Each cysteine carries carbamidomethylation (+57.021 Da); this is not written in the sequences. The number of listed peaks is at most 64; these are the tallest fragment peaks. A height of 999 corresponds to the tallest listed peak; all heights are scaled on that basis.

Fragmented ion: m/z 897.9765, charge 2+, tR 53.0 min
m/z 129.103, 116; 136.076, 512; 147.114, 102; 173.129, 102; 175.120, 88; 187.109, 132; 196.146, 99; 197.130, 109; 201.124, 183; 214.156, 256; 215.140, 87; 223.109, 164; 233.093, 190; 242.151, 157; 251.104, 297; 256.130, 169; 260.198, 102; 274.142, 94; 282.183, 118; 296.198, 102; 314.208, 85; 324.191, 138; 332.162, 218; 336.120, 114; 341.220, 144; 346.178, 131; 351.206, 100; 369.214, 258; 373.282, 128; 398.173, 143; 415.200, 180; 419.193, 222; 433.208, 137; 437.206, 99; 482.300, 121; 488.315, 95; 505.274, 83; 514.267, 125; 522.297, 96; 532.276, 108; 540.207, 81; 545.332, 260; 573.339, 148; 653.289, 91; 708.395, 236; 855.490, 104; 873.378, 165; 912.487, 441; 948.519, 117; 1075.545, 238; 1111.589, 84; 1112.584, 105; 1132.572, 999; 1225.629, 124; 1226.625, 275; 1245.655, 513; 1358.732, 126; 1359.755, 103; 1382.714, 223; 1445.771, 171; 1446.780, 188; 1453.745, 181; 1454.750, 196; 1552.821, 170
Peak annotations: 129.103 is y1-H2O | 136.076 is immonium Y | 147.114 is y1 | 173.129 is internal SL-CO | 187.109 is internal SV | 201.124 is internal SL | 223.109 is a2 | 233.093 is b2-H2O | 251.104 is b2 | 256.130 is internal SVS-H2O | 260.198 is y2 | 274.142 is internal SVS | 296.198 is internal SLL-H2O | 314.208 is internal SLL | 332.162 is b3-H2O | 336.120 is internal YGD | 373.282 is y3 | 419.193 is b4-H2O | 437.206 is b4 | 488.315 is y4 | 532.276 is b5-H2O | 545.332 is y5 | 708.395 is y6 | 912.487 is y8 | 1075.545 is y9 | 1132.572 is y10 | 1245.655 is y11 | 1358.732 is y12 | 1445.771 is y13 | 1446.780 is y13 isotope
Leading candidate: YSVSLLGYGFYGDIIK
Estimated confidence: near certain
Modified residues: none; Formula: C87H127N17O24; Matched intensity: 58%; Cleavages seen: 13 of 15; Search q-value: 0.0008; Protein: Ceramide kinase (CERK, Q8TCT0); Location: 283-298
Looks chimeric with: QIVAGVNYFLDVELGR, charge 2, m/z 896.99; its peaks: 175.120 is y1 | 242.151 is b2 | 341.220 is b3 | 573.339 is y5 | 948.519 is y8 | 1111.589 is y9 | 1225.629 is y10

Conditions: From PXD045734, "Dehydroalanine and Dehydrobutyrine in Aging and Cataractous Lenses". This one is from Homo sapiens. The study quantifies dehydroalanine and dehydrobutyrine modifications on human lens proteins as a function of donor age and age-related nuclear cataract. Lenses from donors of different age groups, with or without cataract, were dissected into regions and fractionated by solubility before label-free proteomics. Sample details: material: lens fiber cells; extract: urea-insoluble fraction; lens region: inner nucleus. The digesting enzyme was trypsin. Acquired on Q Exactive with HCD.